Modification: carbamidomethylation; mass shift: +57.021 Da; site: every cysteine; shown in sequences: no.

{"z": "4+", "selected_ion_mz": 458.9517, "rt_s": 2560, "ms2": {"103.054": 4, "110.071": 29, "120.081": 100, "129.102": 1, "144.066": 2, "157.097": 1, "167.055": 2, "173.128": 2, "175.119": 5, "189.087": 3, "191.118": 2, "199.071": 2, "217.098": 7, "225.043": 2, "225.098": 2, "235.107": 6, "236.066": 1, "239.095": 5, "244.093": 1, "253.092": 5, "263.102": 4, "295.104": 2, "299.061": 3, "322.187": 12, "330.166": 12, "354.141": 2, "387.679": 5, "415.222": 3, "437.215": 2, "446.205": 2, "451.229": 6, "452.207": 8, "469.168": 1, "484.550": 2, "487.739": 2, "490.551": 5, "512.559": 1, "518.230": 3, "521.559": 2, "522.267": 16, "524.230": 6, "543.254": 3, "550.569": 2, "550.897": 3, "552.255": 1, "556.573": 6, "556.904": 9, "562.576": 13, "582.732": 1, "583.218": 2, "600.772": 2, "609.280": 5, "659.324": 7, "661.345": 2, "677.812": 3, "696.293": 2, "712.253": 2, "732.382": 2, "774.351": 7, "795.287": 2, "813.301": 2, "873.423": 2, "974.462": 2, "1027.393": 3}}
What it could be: {"FDTDHNETVDHAEFR": "99%"}
Modified residues: none | Formula: C78H109N23O29 | Matched intensity: 75% | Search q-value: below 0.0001 | Protein: EF-hand domain-containing protein (AXG93_1027s1020, A0A176W318) | Position in protein: 81-95 | Taxon: Marchantia polymorpha | Precursor neutral mass: 1831.778 Da
Fragment annotation: 120.081 [immonium F] | 110.071 [immonium H] | 522.267 [y4] | 562.576 [y14(3+)] | 330.166 [y5(2+)] | 322.187 [y2] | 452.207 [y11(3+)] | 659.324 [y5] | 774.351 [y6] | 235.107 [a2] | 524.230 [y13(3+)] | 451.229 [y3] | 387.679 [y6(2+)] | 175.119 [y1] | 253.092 [int(DH)] | 609.280 [y10(2+)] | 490.551 [y12(3+)] | 263.102 [b2] | 677.812 [y11(2+)] | 543.254 [y9-H2O(2+)] | 487.739 [y8(2+)] | 873.423 [y7] | 225.098 [int(DH-CO)] | 600.772 [y10-NH3(2+)] | 437.215 [y7(2+)] | 974.462 [y8] | 354.141 [int(TDH)] | 552.255 [y9(2+)] | 244.093 [int(NE)] | 469.168 [int(DTDH)]

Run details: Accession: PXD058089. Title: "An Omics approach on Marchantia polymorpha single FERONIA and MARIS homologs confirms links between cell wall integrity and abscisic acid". organism=Marchantia polymorpha. Sample conditions: run type: fraction series; material: thallus with rhizoids; pooled conditions: Tak-1, Tak-2, Mpfer-1, Mpmri-1; extract: strong cation exchange fractionation; fraction: SCX fraction 8. Protein digestion was performed with trypsin. Data were collected with HCD fragmentation on Q Exactive Plus.